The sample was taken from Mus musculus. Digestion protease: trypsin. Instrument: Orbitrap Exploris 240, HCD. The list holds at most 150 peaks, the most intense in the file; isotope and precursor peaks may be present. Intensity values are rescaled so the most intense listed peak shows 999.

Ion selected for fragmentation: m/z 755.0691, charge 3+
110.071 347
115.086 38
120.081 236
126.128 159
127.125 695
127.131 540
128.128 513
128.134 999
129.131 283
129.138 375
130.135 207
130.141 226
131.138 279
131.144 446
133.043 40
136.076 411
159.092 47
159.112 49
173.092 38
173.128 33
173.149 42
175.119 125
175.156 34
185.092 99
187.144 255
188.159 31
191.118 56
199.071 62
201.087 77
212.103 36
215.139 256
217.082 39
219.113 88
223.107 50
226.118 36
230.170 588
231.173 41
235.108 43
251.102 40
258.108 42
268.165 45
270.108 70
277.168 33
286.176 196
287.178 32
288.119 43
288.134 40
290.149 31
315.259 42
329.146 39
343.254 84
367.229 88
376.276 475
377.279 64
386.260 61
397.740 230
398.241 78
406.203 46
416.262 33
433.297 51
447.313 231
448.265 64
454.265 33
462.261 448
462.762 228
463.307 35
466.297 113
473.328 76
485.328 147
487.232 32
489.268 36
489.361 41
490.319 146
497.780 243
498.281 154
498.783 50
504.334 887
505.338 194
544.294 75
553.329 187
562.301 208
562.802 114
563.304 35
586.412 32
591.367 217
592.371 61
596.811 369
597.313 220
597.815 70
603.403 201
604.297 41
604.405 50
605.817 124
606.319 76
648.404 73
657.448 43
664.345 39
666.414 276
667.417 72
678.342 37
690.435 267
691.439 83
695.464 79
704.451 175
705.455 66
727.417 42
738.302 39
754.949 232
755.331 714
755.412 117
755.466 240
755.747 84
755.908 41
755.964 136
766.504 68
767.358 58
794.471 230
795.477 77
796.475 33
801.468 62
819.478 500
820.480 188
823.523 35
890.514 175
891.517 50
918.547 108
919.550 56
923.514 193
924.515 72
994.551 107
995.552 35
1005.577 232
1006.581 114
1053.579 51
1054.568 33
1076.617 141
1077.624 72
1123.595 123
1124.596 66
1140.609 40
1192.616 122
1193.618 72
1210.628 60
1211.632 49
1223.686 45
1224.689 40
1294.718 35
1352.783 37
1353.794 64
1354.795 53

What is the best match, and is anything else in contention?
(+229.16)-HVSIQEAESYAESVGAK(+229.16)
Reliability: confident
Close rivals: none

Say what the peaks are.
  376.276 y1
  447.313 y2
  504.334 y3
  603.403 y4
  690.435 y5
  819.478 y6
  890.514 y7
  1053.579 y8
  1140.609 y9
  367.229 b1
  466.297 b2
  553.329 b3
  277.168 b3^2+
  666.414 b4
  794.471 b5
  397.740 b5^2+
  923.514 b6
  462.261 b6^2+
  994.551 b7
  497.780 b7^2+
  1123.595 b8
  562.301 b8^2+
  1210.628 b9
  605.817 b9^2+
  801.468 y6-H2O
  268.165 b3-H2O^2+
  648.404 b4-H2O
  489.268 b7-NH3^2+
  1192.616 b9-H2O
  596.811 b9-H2O^2+
  678.342 b10-H2O^2+
  173.092 internal EA-CO
  199.071 internal ES-H2O
  201.087 internal EA
  217.082 internal ES
  223.107 internal SY-CO
  235.108 internal YA
  251.102 internal SY
  258.108 internal QE
  270.108 internal AES-H2O
  288.119 internal AES
  329.146 internal QEA
  110.071 immonium H
  136.076 immonium Y
  230.170 cleaved tag
  126.128 reporter
  127.125 reporter
  127.131 reporter
  128.128 reporter
  128.134 reporter
  129.131 reporter
  129.138 reporter
  130.135 reporter
  130.141 reporter
  131.138 reporter
  131.144 reporter
  231.173 cleaved tag isotope
  377.279 y1 isotope
  398.241 b5^2+ isotope
  462.762 b6^2+ isotope
  498.281 b7^2+ isotope
  498.783 b7^2+ 2nd isotope
  505.338 y3 isotope
  562.802 b8^2+ isotope
  563.304 b8^2+ 2nd isotope
  597.313 b9-H2O^2+ isotope
  597.815 b9-H2O^2+ 2nd isotope
  604.405 y4 isotope
  606.319 b9^2+ isotope
  667.417 b4 isotope
  691.439 y5 isotope
  795.477 b5 isotope
  796.475 b5 2nd isotope
  820.480 y6 isotope
  891.517 y7 isotope
  924.515 b6 isotope
  995.552 b7 isotope
  1124.596 b8 isotope
  1193.618 b9-H2O isotope
  1211.632 b9 isotope